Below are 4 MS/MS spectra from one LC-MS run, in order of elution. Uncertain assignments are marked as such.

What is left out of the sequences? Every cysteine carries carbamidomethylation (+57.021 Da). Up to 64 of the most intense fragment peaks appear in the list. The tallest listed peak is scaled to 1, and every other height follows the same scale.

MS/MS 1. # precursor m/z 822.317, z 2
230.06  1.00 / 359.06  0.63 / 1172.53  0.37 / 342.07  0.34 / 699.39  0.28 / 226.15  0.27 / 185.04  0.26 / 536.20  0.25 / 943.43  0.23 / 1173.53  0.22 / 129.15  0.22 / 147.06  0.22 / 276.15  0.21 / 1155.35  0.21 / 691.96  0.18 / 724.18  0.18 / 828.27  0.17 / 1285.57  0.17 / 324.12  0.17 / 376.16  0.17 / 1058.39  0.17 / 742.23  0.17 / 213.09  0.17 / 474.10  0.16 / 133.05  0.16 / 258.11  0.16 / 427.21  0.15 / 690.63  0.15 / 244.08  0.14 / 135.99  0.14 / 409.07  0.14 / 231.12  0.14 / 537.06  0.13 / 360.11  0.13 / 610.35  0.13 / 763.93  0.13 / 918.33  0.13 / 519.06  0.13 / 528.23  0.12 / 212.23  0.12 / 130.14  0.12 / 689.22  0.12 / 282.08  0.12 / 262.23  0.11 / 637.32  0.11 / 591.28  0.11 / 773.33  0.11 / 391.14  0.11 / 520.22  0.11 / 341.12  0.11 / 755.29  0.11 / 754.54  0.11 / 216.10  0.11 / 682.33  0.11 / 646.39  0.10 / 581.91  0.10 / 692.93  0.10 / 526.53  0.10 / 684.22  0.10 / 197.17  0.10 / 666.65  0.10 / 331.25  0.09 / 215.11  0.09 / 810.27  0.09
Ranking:
* DNEINDDEYCNDK (high)
Fragment assignments:
230.06  1.00 b2 / 359.06  0.63 b3 / 1172.53  0.37 y9 / 342.07  0.34 b3-NH3 / 699.39  0.28 y5 / 226.15  0.27 ? / 185.04  0.26 ? / 536.20  0.25 y4 / 943.43  0.23 y7 / 1173.53  0.22 y9 M+1 / 129.15  0.22 y1-H2O / 147.06  0.22 y1 / 276.15  0.21 ? / 1155.35  0.21 y9-NH3 / 691.96  0.18 ? / 724.18  0.18 ? / 828.27  0.17 y6 / 1285.57  0.17 y10 / 324.12  0.17 ? / 376.16  0.17 y3 / 1058.39  0.17 y8 / 742.23  0.17 ? / 213.09  0.17 b2-NH3 / 474.10  0.16 ? / 133.05  0.16 ? / 258.11  0.16 ? / 427.21  0.15 ? / 690.63  0.15 ? / 244.08  0.14 y2-H2O / 135.99  0.14 imm Y / 409.07  0.14 ? / 231.12  0.14 ? / 537.06  0.13 ? / 360.11  0.13 b3 M+1 / 610.35  0.13 ? / 763.93  0.13 ? / 918.33  0.13 ? / 519.06  0.13 ? / 528.23  0.12 ? / 212.23  0.12 ? / 130.14  0.12 ? / 689.22  0.12 ? / 282.08  0.12 ? / 262.23  0.11 y2 / 637.32  0.11 ? / 591.28  0.11 ? / 773.33  0.11 ? / 391.14  0.11 ? / 520.22  0.11 ? / 341.12  0.11 b3-H2O / 755.29  0.11 ? / 754.54  0.11 ? / 216.10  0.11 ? / 682.33  0.11 ? / 646.39  0.10 ? / 581.91  0.10 ? / 692.93  0.10 ? / 526.53  0.10 ? / 684.22  0.10 b6-NH3 / 197.17  0.10 ? / 666.65  0.10 ? / 331.25  0.09 ? / 215.11  0.09 ? / 810.27  0.09 y6-H2O

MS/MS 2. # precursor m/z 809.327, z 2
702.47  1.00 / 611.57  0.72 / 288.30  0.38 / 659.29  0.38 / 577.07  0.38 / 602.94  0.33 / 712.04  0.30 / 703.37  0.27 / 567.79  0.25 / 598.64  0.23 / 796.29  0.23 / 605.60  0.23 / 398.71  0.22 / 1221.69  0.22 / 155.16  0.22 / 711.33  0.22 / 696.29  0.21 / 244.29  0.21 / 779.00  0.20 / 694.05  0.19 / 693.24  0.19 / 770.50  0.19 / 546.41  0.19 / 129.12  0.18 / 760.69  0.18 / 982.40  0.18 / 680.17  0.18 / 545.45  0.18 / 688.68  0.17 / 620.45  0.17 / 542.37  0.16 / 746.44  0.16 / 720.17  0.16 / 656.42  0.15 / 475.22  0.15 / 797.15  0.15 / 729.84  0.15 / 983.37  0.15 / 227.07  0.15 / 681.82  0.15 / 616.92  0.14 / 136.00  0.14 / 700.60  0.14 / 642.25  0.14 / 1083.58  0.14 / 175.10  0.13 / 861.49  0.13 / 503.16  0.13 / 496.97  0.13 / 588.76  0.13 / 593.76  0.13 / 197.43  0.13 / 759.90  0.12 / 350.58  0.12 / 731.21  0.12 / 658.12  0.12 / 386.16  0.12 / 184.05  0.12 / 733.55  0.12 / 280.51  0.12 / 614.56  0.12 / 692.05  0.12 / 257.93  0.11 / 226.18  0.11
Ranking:
* S[Phospho]LSS[Phospho]TGEHNQELR (low)
* S[Phospho]LS[Phospho]STGEHNQELR (very low)
* SLS[Phospho]S[Phospho]TGEHNQELR (very low)
Fragment assignments for the leading candidate:
702.47  1.00 ? / 611.57  0.72 ? / 288.30  0.38 y2 / 659.29  0.38 y5 / 577.07  0.38 y10-H3PO4++ / 602.94  0.33 ? / 712.04  0.30 ? / 703.37  0.27 ? / 567.79  0.25 ? / 598.64  0.23 ? / 796.29  0.23 y6 / 605.60  0.23 ? / 398.71  0.22 y6++ / 1221.69  0.22 ? / 155.16  0.22 ? / 711.33  0.22 ? / 696.29  0.21 ? / 244.29  0.21 ? / 779.00  0.20 ? / 694.05  0.19 ? / 693.24  0.19 b6 / 770.50  0.19 ? / 546.41  0.19 ? / 129.12  0.18 ? / 760.69  0.18 ? / 982.40  0.18 y8 / 680.17  0.18 ? / 545.45  0.18 y4 / 688.68  0.17 ? / 620.45  0.17 y11-H3PO4++ / 542.37  0.16 y9++ / 746.44  0.16 ? / 720.17  0.16 ? / 656.42  0.15 ? / 475.22  0.15 ? / 797.15  0.15 y6 M+1 / 729.84  0.15 ? / 983.37  0.15 ? / 227.07  0.15 ? / 681.82  0.15 ? / 616.92  0.14 b11-H3PO4++ or y10-H2O++ / 136.00  0.14 ? / 700.60  0.14 ? / 642.25  0.14 y5-NH3 / 1083.58  0.14 y9 / 175.10  0.13 y1 / 861.49  0.13 ? / 503.16  0.13 ? / 496.97  0.13 ? / 588.76  0.13 ? / 593.76  0.13 ? / 197.43  0.13 ? / 759.90  0.12 ? / 350.58  0.12 ? / 731.21  0.12 ? / 658.12  0.12 ? / 386.16  0.12 ? / 184.05  0.12 ? / 733.55  0.12 ? / 280.51  0.12 ? / 614.56  0.12 ? / 692.05  0.12 ? / 257.93  0.11 ? / 226.18  0.11 ?

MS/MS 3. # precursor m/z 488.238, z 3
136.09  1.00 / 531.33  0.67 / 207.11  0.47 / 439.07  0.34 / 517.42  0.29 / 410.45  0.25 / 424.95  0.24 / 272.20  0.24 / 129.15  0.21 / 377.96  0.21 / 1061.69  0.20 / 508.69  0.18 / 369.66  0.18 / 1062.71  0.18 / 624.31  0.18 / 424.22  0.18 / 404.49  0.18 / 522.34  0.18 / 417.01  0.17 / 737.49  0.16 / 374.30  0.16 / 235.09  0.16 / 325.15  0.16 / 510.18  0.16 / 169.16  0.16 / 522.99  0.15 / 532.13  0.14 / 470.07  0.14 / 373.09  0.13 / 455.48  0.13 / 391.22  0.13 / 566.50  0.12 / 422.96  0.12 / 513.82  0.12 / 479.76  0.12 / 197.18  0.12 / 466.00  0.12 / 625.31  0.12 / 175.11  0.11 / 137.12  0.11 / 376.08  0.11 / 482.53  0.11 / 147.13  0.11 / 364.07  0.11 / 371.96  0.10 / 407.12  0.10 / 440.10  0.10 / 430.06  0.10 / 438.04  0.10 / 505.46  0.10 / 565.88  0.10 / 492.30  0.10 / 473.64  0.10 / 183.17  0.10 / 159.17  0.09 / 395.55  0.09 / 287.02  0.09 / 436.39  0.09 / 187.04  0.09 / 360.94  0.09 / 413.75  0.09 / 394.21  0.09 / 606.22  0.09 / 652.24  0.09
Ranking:
* YAPS[Phospho]VQLNHTPR (high)
Fragment assignments:
136.09  1.00 imm Y / 531.33  0.67 ? / 207.11  0.47 a2 / 439.07  0.34 ? / 517.42  0.29 y9-H3PO4++ / 410.45  0.25 ? / 424.95  0.24 ? / 272.20  0.24 y2 / 129.15  0.21 ? / 377.96  0.21 ? / 1061.69  0.20 ? / 508.69  0.18 ? / 369.66  0.18 y6++ / 1062.71  0.18 ? / 624.31  0.18 y5 / 424.22  0.18 ? / 404.49  0.18 ? / 522.34  0.18 ? / 417.01  0.17 ? / 737.49  0.16 y6 / 374.30  0.16 ? / 235.09  0.16 b2 / 325.15  0.16 ? / 510.18  0.16 y4 / 169.16  0.16 ? / 522.99  0.15 ? / 532.13  0.14 ? / 470.07  0.14 ? / 373.09  0.13 y3 / 455.48  0.13 ? / 391.22  0.13 ? / 566.50  0.12 y9++ / 422.96  0.12 ? / 513.82  0.12 ? / 479.76  0.12 ? / 197.18  0.12 ? / 466.00  0.12 ? / 625.31  0.12 ? / 175.11  0.11 y1 / 137.12  0.11 ? / 376.08  0.11 ? / 482.53  0.11 ? / 147.13  0.11 ? / 364.07  0.11 ? / 371.96  0.10 ? / 407.12  0.10 ? / 440.10  0.10 ? / 430.06  0.10 ? / 438.04  0.10 ? / 505.46  0.10 ? / 565.88  0.10 ? / 492.30  0.10 y4-H2O / 473.64  0.10 ? / 183.17  0.10 ? / 159.17  0.09 ? / 395.55  0.09 ? / 287.02  0.09 ? / 436.39  0.09 ? / 187.04  0.09 ? / 360.94  0.09 ? / 413.75  0.09 ? / 394.21  0.09 ? / 606.22  0.09 ? / 652.24  0.09 ?

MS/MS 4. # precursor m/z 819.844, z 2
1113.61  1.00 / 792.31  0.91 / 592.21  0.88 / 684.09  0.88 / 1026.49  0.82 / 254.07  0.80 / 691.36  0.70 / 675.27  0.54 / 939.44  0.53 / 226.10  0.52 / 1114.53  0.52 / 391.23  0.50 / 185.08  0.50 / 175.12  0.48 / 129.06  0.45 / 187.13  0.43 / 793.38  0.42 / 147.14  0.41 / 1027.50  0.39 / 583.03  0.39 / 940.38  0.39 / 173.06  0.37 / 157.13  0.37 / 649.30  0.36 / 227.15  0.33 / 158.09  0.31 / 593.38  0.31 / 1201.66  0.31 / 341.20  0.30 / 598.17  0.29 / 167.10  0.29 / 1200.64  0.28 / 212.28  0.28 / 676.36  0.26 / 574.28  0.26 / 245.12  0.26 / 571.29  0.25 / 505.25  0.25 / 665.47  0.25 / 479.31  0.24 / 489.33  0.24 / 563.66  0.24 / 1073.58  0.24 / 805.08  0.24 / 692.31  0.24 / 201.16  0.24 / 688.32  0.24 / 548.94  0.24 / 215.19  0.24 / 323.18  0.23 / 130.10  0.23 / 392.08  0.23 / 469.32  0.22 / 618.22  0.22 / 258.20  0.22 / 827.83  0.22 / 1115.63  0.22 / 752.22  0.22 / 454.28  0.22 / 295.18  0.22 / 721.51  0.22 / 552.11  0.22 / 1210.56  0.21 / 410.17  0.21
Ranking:
* SSS[Phospho]PSSSFTVSSNER (low)
* S[Phospho]SSPSSSFTVSSNER (very low)
* SS[Phospho]SPSSSFTVSSNER (very low)
Fragment assignments for the leading candidate:
1113.61  1.00 y10 / 792.31  0.91 y7 / 592.21  0.88 y5 / 684.09  0.88 ? / 1026.49  0.82 y9 / 254.07  0.80 ? / 691.36  0.70 y6 / 675.27  0.54 ? / 939.44  0.53 y8 / 226.10  0.52 ? / 1114.53  0.52 y10 M+1 / 391.23  0.50 ? / 185.08  0.50 ? / 175.12  0.48 y1 or b2 / 129.06  0.45 ? / 187.13  0.43 ? / 793.38  0.42 y7 M+1 / 147.14  0.41 a2 / 1027.50  0.39 y9 M+1 / 583.03  0.39 ? / 940.38  0.39 y8 M+1 / 173.06  0.37 ? / 157.13  0.37 y1-H2O or b2-H2O / 649.30  0.36 y12++ / 227.15  0.33 ? / 158.09  0.31 ? / 593.38  0.31 y5 M+1 / 1201.66  0.31 ? / 341.20  0.30 b4-H3PO4 / 598.17  0.29 ? / 167.10  0.29 ? / 1200.64  0.28 y11 / 212.28  0.28 ? / 676.36  0.26 ? / 574.28  0.26 y5-H2O / 245.12  0.26 ? / 571.29  0.25 ? / 505.25  0.25 y4 / 665.47  0.25 ? / 479.31  0.24 ? / 489.33  0.24 ? / 563.66  0.24 ? / 1073.58  0.24 ? / 805.08  0.24 ? / 692.31  0.24 y6 M+1 / 201.16  0.24 ? / 688.32  0.24 ? / 548.94  0.24 ? / 215.19  0.24 ? / 323.18  0.23 ? / 130.10  0.23 ? / 392.08  0.23 ? / 469.32  0.22 ? / 618.22  0.22 ? / 258.20  0.22 ? / 827.83  0.22 ? / 1115.63  0.22 ? / 752.22  0.22 ? / 454.28  0.22 ? / 295.18  0.22 ? / 721.51  0.22 ? / 552.11  0.22 ? / 1210.56  0.21 ? / 410.17  0.21 ?

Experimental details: Sample species: Saccharomyces cerevisiae. Proteins reduced/alkylated (TCEP, iodoacetamide), digested with LysC then trypsin, C18 desalted, phosphopeptides enriched with Ti(IV)-IMAC (flow-through kept for total protein); label-free LC-MS/MS on Orbitrap Fusion Lumos. The digesting enzyme was trypsin. These spectra were measured on Orbitrap Fusion Lumos. Expect fragment mass errors of up to 0.5 m/z.